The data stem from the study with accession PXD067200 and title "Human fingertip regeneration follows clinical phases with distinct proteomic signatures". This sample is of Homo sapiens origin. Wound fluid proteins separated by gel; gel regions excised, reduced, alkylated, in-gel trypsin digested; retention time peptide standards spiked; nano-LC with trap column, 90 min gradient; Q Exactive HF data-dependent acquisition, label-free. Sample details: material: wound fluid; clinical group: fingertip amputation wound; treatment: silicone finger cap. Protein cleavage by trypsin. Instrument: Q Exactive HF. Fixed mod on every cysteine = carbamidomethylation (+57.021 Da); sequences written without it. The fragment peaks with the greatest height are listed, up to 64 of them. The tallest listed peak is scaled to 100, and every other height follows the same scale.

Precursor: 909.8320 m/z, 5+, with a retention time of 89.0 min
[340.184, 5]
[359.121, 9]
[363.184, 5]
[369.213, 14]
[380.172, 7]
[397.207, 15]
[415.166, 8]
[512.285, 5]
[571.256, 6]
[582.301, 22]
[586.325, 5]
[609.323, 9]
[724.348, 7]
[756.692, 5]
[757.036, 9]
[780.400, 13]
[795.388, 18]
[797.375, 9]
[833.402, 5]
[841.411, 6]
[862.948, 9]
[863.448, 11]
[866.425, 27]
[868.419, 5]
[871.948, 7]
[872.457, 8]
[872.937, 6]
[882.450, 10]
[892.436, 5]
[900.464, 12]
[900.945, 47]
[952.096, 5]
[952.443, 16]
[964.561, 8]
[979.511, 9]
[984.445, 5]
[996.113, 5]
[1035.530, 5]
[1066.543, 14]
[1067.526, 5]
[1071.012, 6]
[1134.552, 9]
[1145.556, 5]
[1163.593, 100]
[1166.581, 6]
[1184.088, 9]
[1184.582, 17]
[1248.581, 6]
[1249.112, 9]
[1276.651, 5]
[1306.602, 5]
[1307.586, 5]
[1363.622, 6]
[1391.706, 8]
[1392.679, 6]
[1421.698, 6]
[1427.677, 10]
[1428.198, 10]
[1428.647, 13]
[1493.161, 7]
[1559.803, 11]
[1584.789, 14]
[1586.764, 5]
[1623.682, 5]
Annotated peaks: 1163.593: y11 | 866.425: y8 | 582.301: y11²⁺ | 795.388: y7 | 1184.582: b19²⁺ | 952.443: b23³⁺ | 397.207: b3-NH3 | 369.213: internal PSLA | 1066.543: y10 | 780.400: y15²⁺ | 1559.803: y15 | 609.323: y5 | 359.121: internal END | 757.036: b18³⁺ | 979.511: y9 | 1249.112: b20²⁺ | 415.166: internal MPAD | 1391.706: y13 | 724.348: y6 | 1363.622: b22²⁺ | 363.184: y3 | 996.113: b24³⁺
Best hit: [Carbamyl]-LKECCEKPLLEKSHCIAEVENDEMPADLPSLAADFVESK - doubtful, 25% or LK[Carbamyl]ECCEKPLLEKSHCIAEVENDEMPADLPSLAADFVESK - doubtful, 10%
The fragments leave the site open.